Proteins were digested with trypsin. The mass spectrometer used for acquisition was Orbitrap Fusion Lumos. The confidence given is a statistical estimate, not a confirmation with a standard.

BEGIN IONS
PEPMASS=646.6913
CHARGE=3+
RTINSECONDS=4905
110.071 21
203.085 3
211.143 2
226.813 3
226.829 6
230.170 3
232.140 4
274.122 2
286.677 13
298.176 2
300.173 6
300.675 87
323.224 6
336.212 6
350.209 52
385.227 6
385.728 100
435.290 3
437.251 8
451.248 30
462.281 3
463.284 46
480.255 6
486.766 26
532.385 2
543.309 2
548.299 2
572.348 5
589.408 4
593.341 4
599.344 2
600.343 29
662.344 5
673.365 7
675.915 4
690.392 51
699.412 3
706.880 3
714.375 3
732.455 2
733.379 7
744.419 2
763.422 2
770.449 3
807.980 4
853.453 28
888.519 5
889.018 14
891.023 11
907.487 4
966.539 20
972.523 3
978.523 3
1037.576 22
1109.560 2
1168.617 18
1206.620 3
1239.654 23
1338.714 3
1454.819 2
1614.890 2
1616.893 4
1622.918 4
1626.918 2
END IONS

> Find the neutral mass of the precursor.
Take the m/z, subtract 1.00728, multiply what remains by 3, and you get 1937.052 Da.

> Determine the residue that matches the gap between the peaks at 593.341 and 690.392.
Spacing 97.051 -> proline (P), residue mass 97.053.

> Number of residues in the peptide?
Length: 15 residues.

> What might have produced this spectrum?
  [TMTpro]-SAHVAMALYPLSAFR	very high, 99%

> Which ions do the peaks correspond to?
110.071: Imm-H
203.085: int AM
211.143: int PL
274.122: int AMA
298.176: int PLS
300.675: b3++
350.209: b4++
385.728: b5++
435.290: a2
451.248: b6++
463.284: b2
480.255: y4
486.766: b7++
543.309: b8++
572.348: a3
593.341: y5
600.343: b3
673.365: b10++
690.392: y6
699.412: b4
770.449: b5
853.453: y7
966.539: y8
972.523: b7
1037.576: y9
1168.617: y10
1239.654: y11
1338.714: y12

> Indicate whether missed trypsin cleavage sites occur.
There are none.

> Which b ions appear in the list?
b2, b3, b4, b5, b6, b7, b8 and b10.

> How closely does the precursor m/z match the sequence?
A theoretical m/z of 646.6912 puts the error at +0.2 ppm.

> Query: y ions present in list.
y4, y5, y6, y7, y8, y9, y10, y11 and y12.